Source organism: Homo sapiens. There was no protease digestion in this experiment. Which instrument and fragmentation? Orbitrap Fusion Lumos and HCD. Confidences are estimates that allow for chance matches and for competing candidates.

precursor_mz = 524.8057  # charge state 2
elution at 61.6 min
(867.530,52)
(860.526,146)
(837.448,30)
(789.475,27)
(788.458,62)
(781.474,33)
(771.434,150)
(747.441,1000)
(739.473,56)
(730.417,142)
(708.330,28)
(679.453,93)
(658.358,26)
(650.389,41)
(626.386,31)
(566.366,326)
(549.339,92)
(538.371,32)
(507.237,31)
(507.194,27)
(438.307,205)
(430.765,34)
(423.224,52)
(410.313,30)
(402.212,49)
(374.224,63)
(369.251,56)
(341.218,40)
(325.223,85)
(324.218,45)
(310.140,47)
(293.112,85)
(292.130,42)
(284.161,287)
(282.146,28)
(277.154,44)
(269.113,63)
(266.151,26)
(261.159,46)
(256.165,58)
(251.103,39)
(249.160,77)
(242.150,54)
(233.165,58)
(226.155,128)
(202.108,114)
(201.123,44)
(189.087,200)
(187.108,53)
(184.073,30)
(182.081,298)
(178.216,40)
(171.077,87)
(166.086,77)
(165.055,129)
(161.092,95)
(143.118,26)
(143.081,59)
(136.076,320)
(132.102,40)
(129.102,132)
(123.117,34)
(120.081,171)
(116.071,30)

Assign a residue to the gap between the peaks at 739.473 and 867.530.
Delta = 128.057; match: glutamine (Q) (residue mass 128.059).

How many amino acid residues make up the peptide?
9 residues in total.

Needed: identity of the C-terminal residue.
That is tyrosine (Y).

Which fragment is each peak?
136.076 Imm-Y, 161.092 a2, 171.077 b2-H2O, 182.081 y1, 189.087 b2, 226.155 internal-PK, 242.150 internal-LQ, 284.161 b3-H2O, 292.130 y2-H2O, 293.112 y2-NH3, 310.140 y2, 325.223 internal-PKV, 341.218 internal-VLQ, 374.224 y6 2+, 423.224 y3, 430.765 y7 2+, 438.307 internal-IPKV, 566.366 internal-PKVLQ, 626.386 b6, 650.389 y5, 730.417 y6-NH3, 739.473 b7, 747.441 y6, 860.526 y7, 867.530 b8

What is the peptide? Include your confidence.
- STIPKVLQY	99%

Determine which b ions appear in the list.
b2, b6, b7 and b8.

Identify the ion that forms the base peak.
m/z 747.441 is identified as y6, representing the last 6 residues (PKVLQY), charge 1+.